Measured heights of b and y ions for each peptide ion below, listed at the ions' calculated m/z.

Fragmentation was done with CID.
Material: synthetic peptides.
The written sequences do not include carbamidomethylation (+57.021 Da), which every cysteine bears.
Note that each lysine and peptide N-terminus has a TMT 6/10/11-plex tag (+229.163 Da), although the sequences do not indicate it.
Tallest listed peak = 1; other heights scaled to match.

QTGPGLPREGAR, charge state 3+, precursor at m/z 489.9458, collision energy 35
175.119 = 0.227 <y1>
216.614 = 0.023 <y4++>
246.156 = 0.011 <y2>
303.178 = 0.284 <y3>
343.191 = 0.239 <y6++>
358.229 = 0.239 <b1>
399.733 = 0.045 <y7++>
428.243 = 0.057 <y8++>
432.220 = 0.239 <y4>
459.276 = 0.182 <b2>
476.770 = 0.284 <y9++>
505.281 = 0.250 <y10++>
516.298 = 0.432 <b3>
518.809 = 0.205 <b8++>
555.804 = 0.693 <y11++>
583.330 = 0.375 <b9++>
588.321 = 0.023 <y5>
611.841 = 0.227 <b10++>
613.351 = 0.034 <b4>
647.359 = 1.000 <b11++>
670.372 = 0.977 <b5>
685.374 = 0.080 <y6>
783.456 = 0.295 <b6>

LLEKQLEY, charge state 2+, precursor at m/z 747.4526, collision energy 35
343.254 = 0.150 <b1>
456.338 = 0.090 <b2>
471.823 = 0.140 <b4++>
535.852 = 0.560 <b5++>
585.381 = 0.170 <b3>
592.394 = 0.600 <b6++>
656.916 = 1.000 <b7++>
909.524 = 0.190 <y5>
942.639 = 0.040 <b4>
1038.567 = 0.120 <y6>
1070.697 = 0.020 <b5>
1151.651 = 0.210 <y7>
1183.781 = 0.010 <b6>

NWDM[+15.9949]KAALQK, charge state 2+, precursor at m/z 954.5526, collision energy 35
344.213 = 0.060 <b1>
376.276 = 0.240 <y1>
504.334 = 0.240 <y2>
530.292 = 0.070 <b2>
558.879 = 0.030 <y6++>
610.829 = 0.030 <b6++>
617.418 = 0.260 <y3>
632.397 = 0.690 <y7++>
645.319 = 1.000 <b3>
646.347 = 0.220 <b7++>
688.456 = 0.230 <y4>
689.910 = 0.080 <y8++>
702.889 = 0.010 <b8++>
759.493 = 0.230 <y5>
766.918 = 0.140 <b9++>
782.950 = 0.140 <y9++>
792.355 = 0.060 <b4>
1116.750 = 0.090 <y6>
1149.613 = 0.090 <b5>
1220.650 = 0.130 <b6>
1263.786 = 0.580 <y7>
1291.687 = 0.130 <b7>
1378.813 = 0.080 <y8>
1404.771 = 0.220 <b8>
1532.830 = 0.210 <b9>
1564.892 = 0.050 <y9>

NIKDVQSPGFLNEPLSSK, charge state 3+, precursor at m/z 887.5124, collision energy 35
344.213 = 0.030 <b1>
376.276 = 0.100 <y1>
380.742 = 0.030 <y5++>
407.781 = 0.020 <b3++>
457.297 = 0.020 <b2>
463.308 = 0.070 <y2>
465.295 = 0.410 <b4++>
502.285 = 0.010 <y7++>
514.829 = 0.100 <b5++>
550.340 = 0.130 <y3>
578.858 = 0.250 <b6++>
622.374 = 0.330 <b7++>
632.361 = 0.010 <y9++>
660.872 = 0.020 <y10++>
663.424 = 0.060 <y4>
670.901 = 0.070 <b8++>
699.411 = 0.310 <b9++>
709.398 = 0.300 <y11++>
752.914 = 0.090 <y12++>
760.477 = 0.980 <y5>
772.945 = 0.450 <b10++>
814.555 = 0.020 <b3>
816.943 = 0.020 <y13++>
829.488 = 0.290 <b11++>
866.478 = 0.040 <y14++>
889.519 = 0.010 <y6>
929.582 = 0.110 <b4>
951.030 = 1.000 <b13++>
999.557 = 0.030 <b14++>
1003.562 = 0.210 <y7>
1028.651 = 0.060 <b5>
1056.099 = 0.050 <b15++>
1099.615 = 0.050 <b16++>
1102.620 = 0.050 <y16++>
1116.646 = 0.170 <y8>
1143.131 = 0.020 <b17++>
1156.709 = 0.120 <b6>
1159.162 = 0.030 <y17++>
1243.741 = 0.240 <b7>
1263.715 = 0.040 <y9>
1320.736 = 0.030 <y10>
1397.815 = 0.020 <b9>
1417.789 = 0.100 <y11>
1504.821 = 0.040 <y12>
1544.884 = 0.040 <b10>
1632.879 = 0.010 <y13>
1657.968 = 0.030 <b11>
1731.948 = 0.030 <y14>
1901.053 = 0.020 <b13>

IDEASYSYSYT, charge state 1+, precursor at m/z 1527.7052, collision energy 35
458.281 = 0.625 <b2>
587.324 = 0.650 <b3>
658.361 = 0.625 <b4>
745.393 = 0.825 <b5>
908.456 = 0.950 <b6>
995.488 = 1.000 <b7>
1158.552 = 0.550 <b8>
1245.584 = 0.725 <b9>
1408.647 = 0.175 <b10>

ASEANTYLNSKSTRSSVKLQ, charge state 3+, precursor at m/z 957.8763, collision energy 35
301.207 = 0.105 <b1>
388.239 = 0.132 <b2>
517.282 = 0.342 <b3>
523.830 = 0.053 <y7++>
574.353 = 0.053 <y8++>
588.319 = 0.158 <b4>
617.418 = 0.237 <y3>
702.362 = 0.263 <b5>
716.487 = 0.079 <y4>
796.498 = 0.105 <y10++>
803.410 = 0.263 <b6>
819.449 = 0.132 <b11++>
840.014 = 0.922 <y11++>
862.965 = 0.237 <b12++>
890.551 = 0.237 <y6>
897.036 = 0.316 <y12++>
913.488 = 0.053 <b13++>
966.473 = 0.158 <b7>
991.539 = 0.211 <b14++>
1035.055 = 0.158 <b15++>
1046.652 = 0.079 <y7>
1078.571 = 0.184 <b16++>
1079.557 = 0.237 <b8>
1085.633 = 0.263 <y15++>
1128.105 = 0.237 <b17++>
1142.655 = 0.421 <y16++>
1147.700 = 0.105 <y8>
1178.173 = 0.500 <y17++>
1193.600 = 0.158 <b9>
1234.732 = 0.184 <y9>
1242.695 = 0.316 <y18++>
1280.632 = 0.105 <b10>
1286.211 = 1.000 <y19++>
1306.734 = 0.079 <b18++>
1363.276 = 0.079 <b19++>
1637.890 = 0.026 <b11>
1679.022 = 0.026 <y11>
1793.065 = 0.026 <y12>